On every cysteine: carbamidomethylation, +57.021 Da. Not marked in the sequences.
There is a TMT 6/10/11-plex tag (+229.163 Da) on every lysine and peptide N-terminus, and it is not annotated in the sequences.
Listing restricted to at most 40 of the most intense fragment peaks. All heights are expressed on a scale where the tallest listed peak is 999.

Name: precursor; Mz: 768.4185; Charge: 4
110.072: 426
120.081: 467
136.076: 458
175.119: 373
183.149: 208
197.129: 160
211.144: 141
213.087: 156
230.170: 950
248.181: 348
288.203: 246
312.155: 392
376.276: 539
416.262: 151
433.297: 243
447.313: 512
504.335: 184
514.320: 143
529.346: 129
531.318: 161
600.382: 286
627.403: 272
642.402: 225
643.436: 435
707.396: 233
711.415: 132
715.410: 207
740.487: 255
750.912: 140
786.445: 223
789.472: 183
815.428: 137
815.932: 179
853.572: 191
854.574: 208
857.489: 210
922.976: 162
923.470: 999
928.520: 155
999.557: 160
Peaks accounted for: intact tag 230.170, y(1) 175.119, y(6) 600.382, y(2) 288.203, y(8) 786.445, y(9) 857.489, y(7) 715.410, b(14)++ 922.976, y(11) 999.557, y(10) 928.520, y(4) 416.262, y(5) 529.346
Peptide call: TILLDRLENDSETDVQAAAADALGALR
Certainty: very likely
Elemental formula: C127[13C]4H221N36[15N]O47 | Calculated mass: 3069.6145 Da | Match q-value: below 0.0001 | Neutral mass: 3069.645 Da

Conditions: Species: Synechococcus elongatus PCC 7942 = FACHB-805. Conditions of this sample: strain: PCC 7942; method: TMT labelling, nanoLC-MS/MS Q Exactive HF-X, HCD DDA; mixed conditions: uninduced, 2 h induced, 4 h induced degron system (3 replicates each). Digestion of the proteins employed trypsin.